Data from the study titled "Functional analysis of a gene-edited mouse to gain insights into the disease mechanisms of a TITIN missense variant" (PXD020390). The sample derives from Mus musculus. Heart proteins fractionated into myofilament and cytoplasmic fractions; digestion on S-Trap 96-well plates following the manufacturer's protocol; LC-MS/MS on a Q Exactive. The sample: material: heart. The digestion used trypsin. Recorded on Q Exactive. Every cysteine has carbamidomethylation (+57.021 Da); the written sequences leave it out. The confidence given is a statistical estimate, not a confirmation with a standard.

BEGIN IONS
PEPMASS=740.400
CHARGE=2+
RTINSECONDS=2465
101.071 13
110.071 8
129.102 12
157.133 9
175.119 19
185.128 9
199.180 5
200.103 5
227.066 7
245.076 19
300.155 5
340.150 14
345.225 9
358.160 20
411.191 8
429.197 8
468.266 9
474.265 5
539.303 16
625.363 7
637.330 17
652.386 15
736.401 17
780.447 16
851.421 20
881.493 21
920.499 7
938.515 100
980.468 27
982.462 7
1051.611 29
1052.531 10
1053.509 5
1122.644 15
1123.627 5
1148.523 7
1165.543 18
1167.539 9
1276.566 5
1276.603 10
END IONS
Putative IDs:
  EDLALGTQLAGVHR [0.99]
Elemental formula: C63H106N20O21; Share of listed intensity explained: 57%; Backbone bonds with an ion: 10 of 13; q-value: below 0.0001; From protein: FH1/FH2 domain-containing protein 3 (Fhod3, Q76LL6); Taxon: Mus musculus; Residues the ladder does not order: E1-D2, G11-H13
Peak annotations: {"y1": 175.119, "y4": 468.266, "y5": 539.303, "y6": 652.386, "y7": 780.447, "y8": 881.493, "y9": 938.515, "y11": 1122.644, "b2": 245.076, "b3": 358.160, "b4": 429.197, "y9-H2O": 920.499, "b2-H2O": 227.066, "b3-H2O": 340.150, "b11-NH3": 1052.531, "int. DLA": 300.155, "imm(Q)": 101.071, "imm(H)": 110.071}
Another precursor seems to contribute: LAQNAEDVYEAVR [z=2] - b2 185.128, y3 345.225, y4 474.265, y5 637.330, y6 736.401, y7 851.421, y8 980.468, y10 1165.543